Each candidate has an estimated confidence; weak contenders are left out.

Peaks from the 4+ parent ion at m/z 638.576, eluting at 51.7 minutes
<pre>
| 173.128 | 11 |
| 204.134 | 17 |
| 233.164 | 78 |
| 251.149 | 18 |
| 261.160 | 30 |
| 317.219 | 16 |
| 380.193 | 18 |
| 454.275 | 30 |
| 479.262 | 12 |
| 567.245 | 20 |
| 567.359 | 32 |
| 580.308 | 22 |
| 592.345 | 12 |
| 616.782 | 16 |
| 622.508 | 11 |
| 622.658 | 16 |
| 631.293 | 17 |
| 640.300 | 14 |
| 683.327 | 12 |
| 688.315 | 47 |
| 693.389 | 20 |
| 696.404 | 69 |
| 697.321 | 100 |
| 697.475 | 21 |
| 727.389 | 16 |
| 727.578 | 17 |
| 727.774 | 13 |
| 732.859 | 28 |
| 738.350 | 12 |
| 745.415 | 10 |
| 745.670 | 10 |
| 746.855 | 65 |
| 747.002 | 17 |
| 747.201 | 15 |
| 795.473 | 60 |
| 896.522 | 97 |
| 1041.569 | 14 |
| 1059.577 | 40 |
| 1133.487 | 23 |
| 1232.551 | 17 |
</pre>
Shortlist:
- FIFKESHDSTSNVYTVELHIGK (firm)
Cleavages seen: 11 of 21; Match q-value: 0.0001; Protein match: Myosin-binding protein C, fast-type (Mybpc2, Q5XKE0); Organism: Mus musculus; Measured neutral mass: 2550.275 Da; Stretches of unproven order: F1-I2, F3-S11, G21-K22
Peak annotations: b12++ at 697.32 | y8 at 896.52 | a2 at 233.16 | y6 at 696.40 | b13++ at 746.86 | y7 at 795.47 | b12-H2O++ at 688.32 | y9 at 1059.58 | y5 at 567.36 | y4 at 454.28 | b2 at 261.16 | internal ELH at 380.19 | internal LH at 251.15 | b11-H2O++ at 631.29 | y2 at 204.13 | y3 at 317.22 | b11++ at 640.30 | y9-H2O at 1041.57 | internal VELH at 479.26 | b13-NH3++ at 738.35

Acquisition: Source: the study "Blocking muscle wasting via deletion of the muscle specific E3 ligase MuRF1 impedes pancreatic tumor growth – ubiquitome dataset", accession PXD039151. Organism: Mus musculus. Proteins were digested with trypsin. MS2 spectra: HCD, acquired on Orbitrap Fusion Lumos.